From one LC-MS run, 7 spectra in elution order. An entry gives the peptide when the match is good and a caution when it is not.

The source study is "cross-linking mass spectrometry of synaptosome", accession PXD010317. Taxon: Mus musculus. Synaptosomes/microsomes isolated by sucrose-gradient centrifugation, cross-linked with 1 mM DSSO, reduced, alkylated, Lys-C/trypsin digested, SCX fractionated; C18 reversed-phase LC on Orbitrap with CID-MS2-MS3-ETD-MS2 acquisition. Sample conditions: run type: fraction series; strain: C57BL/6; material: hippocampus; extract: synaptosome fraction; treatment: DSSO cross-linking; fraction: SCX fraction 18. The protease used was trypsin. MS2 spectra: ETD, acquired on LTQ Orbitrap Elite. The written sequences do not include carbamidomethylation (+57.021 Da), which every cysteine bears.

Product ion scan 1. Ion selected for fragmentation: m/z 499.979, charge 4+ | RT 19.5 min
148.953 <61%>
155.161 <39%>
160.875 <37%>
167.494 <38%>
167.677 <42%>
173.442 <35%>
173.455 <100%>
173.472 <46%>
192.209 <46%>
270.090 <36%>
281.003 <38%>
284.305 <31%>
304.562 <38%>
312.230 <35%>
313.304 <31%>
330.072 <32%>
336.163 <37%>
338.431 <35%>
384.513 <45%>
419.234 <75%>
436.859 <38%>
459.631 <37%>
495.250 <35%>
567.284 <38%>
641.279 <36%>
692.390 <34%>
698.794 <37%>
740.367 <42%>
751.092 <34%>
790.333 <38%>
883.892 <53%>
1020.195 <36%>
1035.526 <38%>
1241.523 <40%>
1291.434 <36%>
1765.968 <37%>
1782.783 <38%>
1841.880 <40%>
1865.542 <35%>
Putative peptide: TGSRDCSTQTERGPESTK (tentative)
Ions assigned:
  790.333 z14 2+
  419.234 c4
  883.892 c16 2+

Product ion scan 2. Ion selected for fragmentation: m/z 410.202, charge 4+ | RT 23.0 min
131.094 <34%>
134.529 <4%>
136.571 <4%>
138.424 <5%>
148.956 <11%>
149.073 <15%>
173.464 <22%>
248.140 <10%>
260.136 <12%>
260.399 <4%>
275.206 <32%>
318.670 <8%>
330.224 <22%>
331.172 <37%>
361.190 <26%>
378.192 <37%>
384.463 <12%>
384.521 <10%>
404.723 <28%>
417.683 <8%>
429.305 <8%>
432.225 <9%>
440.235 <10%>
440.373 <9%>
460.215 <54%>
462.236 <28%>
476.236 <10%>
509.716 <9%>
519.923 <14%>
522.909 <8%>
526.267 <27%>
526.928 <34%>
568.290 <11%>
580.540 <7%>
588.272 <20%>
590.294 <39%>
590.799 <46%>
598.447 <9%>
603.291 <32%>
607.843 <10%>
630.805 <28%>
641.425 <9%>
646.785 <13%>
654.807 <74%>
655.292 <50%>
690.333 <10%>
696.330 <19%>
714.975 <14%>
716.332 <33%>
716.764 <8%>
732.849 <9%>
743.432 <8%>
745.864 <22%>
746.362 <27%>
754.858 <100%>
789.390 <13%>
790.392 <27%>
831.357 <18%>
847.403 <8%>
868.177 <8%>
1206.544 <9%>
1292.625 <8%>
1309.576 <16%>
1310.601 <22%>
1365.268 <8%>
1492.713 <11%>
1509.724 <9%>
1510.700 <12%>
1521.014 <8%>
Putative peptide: QNATRM(ox)TRMGQAEK (tentative) / QNATRMTRM(ox)GQAEK (tentative)
Too few site-determining ions to place the modification firmly.
Ions assigned for the leading candidate:
  1509.724 y13
  131.094 z1
  260.136 c2
  331.172 c3
  432.225 c4
  590.799 c10 2+
  654.807 c11 2+
  690.333 c12 2+
  754.858 c13 2+

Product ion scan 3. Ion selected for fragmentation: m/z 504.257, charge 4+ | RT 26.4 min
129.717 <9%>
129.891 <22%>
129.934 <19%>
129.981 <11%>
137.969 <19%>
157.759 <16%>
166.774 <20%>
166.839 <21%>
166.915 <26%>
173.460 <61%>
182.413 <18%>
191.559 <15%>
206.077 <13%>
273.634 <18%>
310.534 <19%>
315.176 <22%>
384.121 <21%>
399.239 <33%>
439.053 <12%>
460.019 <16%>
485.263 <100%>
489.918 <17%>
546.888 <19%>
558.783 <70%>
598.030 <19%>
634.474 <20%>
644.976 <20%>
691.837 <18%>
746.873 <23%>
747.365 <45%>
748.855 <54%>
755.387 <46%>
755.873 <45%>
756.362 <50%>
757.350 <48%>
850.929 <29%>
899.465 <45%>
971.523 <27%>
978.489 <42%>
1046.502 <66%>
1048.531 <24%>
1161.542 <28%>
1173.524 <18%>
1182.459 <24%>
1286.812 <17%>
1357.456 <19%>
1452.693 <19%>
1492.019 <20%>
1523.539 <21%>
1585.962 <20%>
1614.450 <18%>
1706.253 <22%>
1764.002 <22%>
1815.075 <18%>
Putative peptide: (ac)-AATASPGAGRM(ox)DGKPRTSPK (fairly confident)
Elemental formula: C82H140N28O29S
Intensity explained: 26%
Ions assigned:
  315.176 z3
  399.239 z7 2+
  485.263 z9 2+
  558.783 z10 2+
  899.465 c10
  1046.502 c11
  1161.542 c12
  850.929 c17 2+

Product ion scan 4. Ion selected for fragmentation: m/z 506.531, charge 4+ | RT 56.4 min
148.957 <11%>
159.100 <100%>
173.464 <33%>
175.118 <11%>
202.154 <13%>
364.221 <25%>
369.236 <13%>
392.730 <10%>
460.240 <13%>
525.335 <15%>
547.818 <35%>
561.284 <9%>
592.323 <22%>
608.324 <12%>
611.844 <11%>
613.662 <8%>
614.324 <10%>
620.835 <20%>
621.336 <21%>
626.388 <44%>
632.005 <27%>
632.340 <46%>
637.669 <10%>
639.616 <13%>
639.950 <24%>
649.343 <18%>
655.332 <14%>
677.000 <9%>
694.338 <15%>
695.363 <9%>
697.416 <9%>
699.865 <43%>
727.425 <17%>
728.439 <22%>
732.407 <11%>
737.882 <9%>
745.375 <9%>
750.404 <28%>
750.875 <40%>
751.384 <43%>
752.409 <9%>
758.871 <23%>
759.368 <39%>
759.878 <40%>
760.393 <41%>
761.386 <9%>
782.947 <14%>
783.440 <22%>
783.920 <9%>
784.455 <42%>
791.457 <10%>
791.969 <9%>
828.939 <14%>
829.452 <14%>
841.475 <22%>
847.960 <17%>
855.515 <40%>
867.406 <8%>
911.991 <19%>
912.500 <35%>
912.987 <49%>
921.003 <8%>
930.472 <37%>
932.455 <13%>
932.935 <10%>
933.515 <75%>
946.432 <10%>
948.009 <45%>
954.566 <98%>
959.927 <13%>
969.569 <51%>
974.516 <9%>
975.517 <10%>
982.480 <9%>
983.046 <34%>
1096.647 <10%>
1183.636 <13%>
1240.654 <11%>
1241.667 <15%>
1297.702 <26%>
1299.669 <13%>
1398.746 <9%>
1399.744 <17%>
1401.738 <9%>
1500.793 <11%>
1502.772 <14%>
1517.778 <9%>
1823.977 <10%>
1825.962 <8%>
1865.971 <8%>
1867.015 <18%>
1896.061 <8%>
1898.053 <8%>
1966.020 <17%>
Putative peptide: IAEETAVAQRPGGTTRIPR (confident)
Elemental formula: C85H147N29O28
Intensity explained: 46%
Ions assigned:
  175.118 y1
  159.100 z1
  369.236 z3
  525.335 z4
  626.388 z5
  727.425 z6
  364.221 z6 2+
  784.455 z7
  392.730 z7 2+
  841.475 z8
  547.818 z10 2+
  611.844 z11 2+
  732.407 z14 2+
  782.947 z15 2+
  911.991 z17 2+
  608.324 z17 3+
  632.005 z18 3+
  202.154 c2
  460.240 c4
  561.284 c5
  930.472 c9
  1183.636 c11
  592.323 c11 2+
  1240.654 c12
  620.835 c12 2+
  1297.702 c13
  649.343 c13 2+
  1398.746 c14
  699.865 c14 2+
  750.404 c15 2+
  933.515 c18 2+
  728.439 z6+H
  1823.977 z17+H
  621.336 c12 2+ 13C
  632.340 z18 3+ 13C
  912.500 z17 2+ 13C
  1241.667 c12 13C

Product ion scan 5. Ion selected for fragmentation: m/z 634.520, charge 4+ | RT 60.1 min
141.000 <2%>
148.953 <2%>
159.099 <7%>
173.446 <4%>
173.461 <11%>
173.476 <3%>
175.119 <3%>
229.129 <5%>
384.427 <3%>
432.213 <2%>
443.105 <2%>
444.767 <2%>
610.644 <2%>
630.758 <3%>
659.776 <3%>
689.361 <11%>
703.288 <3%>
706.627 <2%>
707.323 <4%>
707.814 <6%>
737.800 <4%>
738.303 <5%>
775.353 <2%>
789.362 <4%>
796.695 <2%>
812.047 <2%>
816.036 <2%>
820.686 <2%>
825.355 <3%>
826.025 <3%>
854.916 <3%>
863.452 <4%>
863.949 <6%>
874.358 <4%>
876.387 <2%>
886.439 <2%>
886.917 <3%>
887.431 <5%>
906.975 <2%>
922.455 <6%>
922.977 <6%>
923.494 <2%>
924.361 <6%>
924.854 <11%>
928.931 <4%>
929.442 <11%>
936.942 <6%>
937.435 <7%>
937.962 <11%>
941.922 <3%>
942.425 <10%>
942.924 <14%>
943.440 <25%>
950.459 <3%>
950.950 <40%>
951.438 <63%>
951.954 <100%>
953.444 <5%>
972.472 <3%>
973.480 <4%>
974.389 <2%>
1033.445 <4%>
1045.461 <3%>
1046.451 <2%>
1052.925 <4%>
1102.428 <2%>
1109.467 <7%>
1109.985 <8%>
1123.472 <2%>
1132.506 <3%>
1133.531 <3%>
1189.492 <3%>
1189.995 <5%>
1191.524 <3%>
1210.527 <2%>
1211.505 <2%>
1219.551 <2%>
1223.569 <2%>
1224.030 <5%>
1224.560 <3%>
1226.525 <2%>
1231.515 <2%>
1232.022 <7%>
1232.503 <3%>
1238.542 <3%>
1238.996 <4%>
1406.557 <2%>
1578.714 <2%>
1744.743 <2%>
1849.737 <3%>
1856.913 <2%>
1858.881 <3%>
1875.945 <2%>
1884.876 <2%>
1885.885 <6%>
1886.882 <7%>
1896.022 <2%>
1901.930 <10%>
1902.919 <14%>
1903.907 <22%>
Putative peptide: AVM(ox)TPGVEPGCSGHCSSYGHLCR (fairly confident)
Elemental formula: C102H159N33O35S4
Intensity explained: 11%
Ions assigned:
  175.119 y1
  159.099 z1
  432.213 z3
  789.362 z6
  876.387 z7
  1123.472 z9
  630.758 z10 2+
  924.361 z16 2+
  689.361 c7
  972.472 c10
  1132.506 c11
  1219.551 c12
  707.323 c14 2+
  874.358 c17 2+
  1052.925 c20 2+
  1109.467 c21 2+
  1189.492 c22 2+
  1189.995 c22 2+ 13C

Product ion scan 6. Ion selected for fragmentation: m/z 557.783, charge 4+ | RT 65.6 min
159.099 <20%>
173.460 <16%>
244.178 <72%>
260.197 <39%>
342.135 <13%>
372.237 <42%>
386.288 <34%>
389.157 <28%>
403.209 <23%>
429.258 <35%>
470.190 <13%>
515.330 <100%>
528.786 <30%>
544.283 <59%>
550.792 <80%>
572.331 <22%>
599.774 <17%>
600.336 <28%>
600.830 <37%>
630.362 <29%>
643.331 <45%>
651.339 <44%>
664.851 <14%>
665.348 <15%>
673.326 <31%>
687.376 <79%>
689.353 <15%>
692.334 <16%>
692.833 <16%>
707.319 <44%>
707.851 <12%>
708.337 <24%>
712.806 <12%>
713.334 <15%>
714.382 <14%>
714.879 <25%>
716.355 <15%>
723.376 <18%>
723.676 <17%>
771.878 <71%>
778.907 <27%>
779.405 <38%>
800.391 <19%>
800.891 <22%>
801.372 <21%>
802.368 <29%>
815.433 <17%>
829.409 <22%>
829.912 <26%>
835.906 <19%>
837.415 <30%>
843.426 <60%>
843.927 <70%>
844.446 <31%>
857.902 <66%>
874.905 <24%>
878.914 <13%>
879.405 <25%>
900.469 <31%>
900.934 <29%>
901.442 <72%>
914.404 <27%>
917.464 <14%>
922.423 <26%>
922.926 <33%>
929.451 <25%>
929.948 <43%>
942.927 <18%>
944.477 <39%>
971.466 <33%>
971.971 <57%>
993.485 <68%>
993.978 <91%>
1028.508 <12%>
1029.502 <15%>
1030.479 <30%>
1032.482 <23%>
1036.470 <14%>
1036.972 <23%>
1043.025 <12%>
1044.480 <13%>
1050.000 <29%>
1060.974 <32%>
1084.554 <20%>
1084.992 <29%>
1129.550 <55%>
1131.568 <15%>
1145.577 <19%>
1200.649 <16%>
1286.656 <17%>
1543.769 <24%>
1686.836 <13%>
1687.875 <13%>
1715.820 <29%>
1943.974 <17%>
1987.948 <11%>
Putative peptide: RIVENGQERVEVEEDGQLK with an M+1 precursor (fairly confident)
Elemental formula: C92H155N29O35
Intensity explained: 31%
Ions assigned:
  260.197 y2
  917.464 y8
  244.178 z2
  372.237 z3
  429.258 z4
  544.283 z5
  673.326 z6
  802.368 z7
  901.442 z8
  1030.479 z9
  1129.550 z10
  643.331 z11 2+
  707.851 z12 2+
  771.878 z13 2+
  800.391 z14 2+
  971.466 z17 2+
  386.288 c3
  515.330 c4
  1286.656 z11+H
  1543.769 z13+H
  800.891 z14 2+ 13C
  971.971 z17 2+ 13C

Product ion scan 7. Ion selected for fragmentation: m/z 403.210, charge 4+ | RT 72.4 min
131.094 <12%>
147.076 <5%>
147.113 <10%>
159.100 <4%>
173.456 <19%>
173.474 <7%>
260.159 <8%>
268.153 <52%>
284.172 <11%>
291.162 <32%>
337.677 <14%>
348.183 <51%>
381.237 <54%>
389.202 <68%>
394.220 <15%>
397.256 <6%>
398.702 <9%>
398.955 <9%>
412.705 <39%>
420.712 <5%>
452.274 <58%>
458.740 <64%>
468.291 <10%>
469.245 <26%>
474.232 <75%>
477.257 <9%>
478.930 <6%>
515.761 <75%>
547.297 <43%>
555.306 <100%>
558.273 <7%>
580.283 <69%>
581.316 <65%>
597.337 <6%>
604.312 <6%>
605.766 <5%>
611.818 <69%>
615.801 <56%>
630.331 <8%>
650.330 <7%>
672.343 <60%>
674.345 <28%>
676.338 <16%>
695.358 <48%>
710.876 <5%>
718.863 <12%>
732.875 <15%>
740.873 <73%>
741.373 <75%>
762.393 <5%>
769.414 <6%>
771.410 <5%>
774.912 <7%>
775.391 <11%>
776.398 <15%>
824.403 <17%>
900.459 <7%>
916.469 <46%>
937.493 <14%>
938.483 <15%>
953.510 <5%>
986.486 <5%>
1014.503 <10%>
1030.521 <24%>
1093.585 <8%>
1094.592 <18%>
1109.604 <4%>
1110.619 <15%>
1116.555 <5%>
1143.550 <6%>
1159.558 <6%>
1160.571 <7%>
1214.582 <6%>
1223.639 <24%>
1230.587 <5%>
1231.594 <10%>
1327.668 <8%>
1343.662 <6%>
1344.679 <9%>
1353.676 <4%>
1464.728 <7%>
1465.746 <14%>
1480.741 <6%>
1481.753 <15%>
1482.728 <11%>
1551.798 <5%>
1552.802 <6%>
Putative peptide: ELEERLENEALHK (confident)
Elemental formula: C68H112N20O25
Intensity explained: 74%
Ions assigned:
  147.113 y1
  284.172 y2
  397.256 y3
  468.291 y4
  597.337 y5
  953.510 y8
  1109.604 y9
  131.094 z1
  268.153 z2
  381.237 z3
  452.274 z4
  581.316 z5
  291.162 z5 2+
  695.358 z6
  348.183 z6 2+
  824.403 z7
  412.705 z7 2+
  937.493 z8
  469.245 z8 2+
  1093.585 z9
  547.297 z9 2+
  611.818 z10 2+
  676.338 z11 2+
  732.875 z12 2+
  147.076 c1
  260.159 c2
  389.202 c3
  674.345 c5
  337.677 c5 2+
  394.220 c6 2+
  916.469 c7
  458.740 c7 2+
  1030.521 c8
  515.761 c8 2+
  1159.558 c9
  580.283 c9 2+
  1230.587 c10
  615.801 c10 2+
  672.343 c11 2+
  1480.741 c12
  740.873 c12 2+
  1094.592 z9+H
  1223.639 z10+H
  741.373 c12 2+ 13C
  1160.571 c9 13C